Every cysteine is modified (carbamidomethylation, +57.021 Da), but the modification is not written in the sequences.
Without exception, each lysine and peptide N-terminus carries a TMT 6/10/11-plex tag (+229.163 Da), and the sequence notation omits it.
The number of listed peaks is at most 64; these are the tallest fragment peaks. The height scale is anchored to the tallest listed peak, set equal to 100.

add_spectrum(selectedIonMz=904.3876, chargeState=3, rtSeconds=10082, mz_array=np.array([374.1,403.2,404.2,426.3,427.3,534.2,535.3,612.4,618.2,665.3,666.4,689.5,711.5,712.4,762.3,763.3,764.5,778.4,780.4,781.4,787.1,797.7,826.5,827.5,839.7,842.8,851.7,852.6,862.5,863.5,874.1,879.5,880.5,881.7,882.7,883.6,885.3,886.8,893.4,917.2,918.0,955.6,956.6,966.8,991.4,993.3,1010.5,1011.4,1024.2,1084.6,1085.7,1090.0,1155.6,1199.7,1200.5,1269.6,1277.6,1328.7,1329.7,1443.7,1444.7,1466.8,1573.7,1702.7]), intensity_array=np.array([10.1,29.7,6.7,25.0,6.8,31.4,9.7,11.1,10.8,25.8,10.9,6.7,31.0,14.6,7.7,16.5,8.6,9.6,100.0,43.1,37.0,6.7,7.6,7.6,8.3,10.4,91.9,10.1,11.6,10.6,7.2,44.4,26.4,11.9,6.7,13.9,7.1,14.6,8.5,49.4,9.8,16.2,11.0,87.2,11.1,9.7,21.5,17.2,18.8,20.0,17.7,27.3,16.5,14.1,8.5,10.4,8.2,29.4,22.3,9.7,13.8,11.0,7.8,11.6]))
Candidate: PVWVDEEDEDEEMVDMMNNR [firm]
Mods: only the fixed ones | Molecular formula: C109[13C]4H172N27[15N]O43S3 | Mass error: +0.4 ppm | Intensity explained: 74% | Bonds covered: 16 of 19 | Organism: Homo sapiens | Precursor neutral mass: 2710.141 Da | Residues the ladder does not order: P1-V2, N18-R20
Assigned peaks: 403.2 (y(3)), 534.2 (y(4)), 665.3 (y(5)), 780.4 (y(6)), 879.5 (y(7)), 1010.5 (y(8)), 426.3 (b(2)), 612.4 (b(3)), 711.5 (b(4)), 826.5 (b(5)), 955.6 (b(6)), 1084.6 (b(7)), 1199.7 (b(8)), 1328.7 (b(9)), 1443.7 (b(10)), 787.1 (b(11)++), 851.7 (b(12)++), 917.2 (b(13)++), 966.8 (b(14)++), 1024.2 (b(15)++), 762.3 (y(6)-H2O), 763.3 (y(6)-NH3), 404.2 (y(3) isotope), 427.3 (b(2) isotope), 535.3 (y(4) isotope), 666.4 (y(5) isotope), 712.4 (b(4) isotope), 764.5 (y(6)-NH3 isotope), 781.4 (y(6) isotope), 880.5 (y(7) isotope), 956.6 (b(6) isotope), 1011.4 (y(8) isotope), 1200.5 (b(8) isotope), 1329.7 (b(9) isotope)

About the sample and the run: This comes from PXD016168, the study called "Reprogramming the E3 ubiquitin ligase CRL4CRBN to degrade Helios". The material is from Homo sapiens. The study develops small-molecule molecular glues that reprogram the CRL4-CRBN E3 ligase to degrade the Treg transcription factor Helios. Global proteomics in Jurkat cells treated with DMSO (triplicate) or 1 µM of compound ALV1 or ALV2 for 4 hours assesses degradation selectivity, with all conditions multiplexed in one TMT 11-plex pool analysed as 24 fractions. Sample details: run type: fraction series; strain: Jurkat; material: cells; health: T-cell acute lymphoblastic leukemia cell line; time: 4 hours; tmt channels: vehicle (DMSO) x3, ALV1 1 µM, ALV2 1 µM; fraction: 23. Protease for the digest: trypsin. Precursors were fragmented using CID; instrument: Orbitrap Fusion Lumos. Fragments were measured at unit resolution, so match them within 0.5 m/z.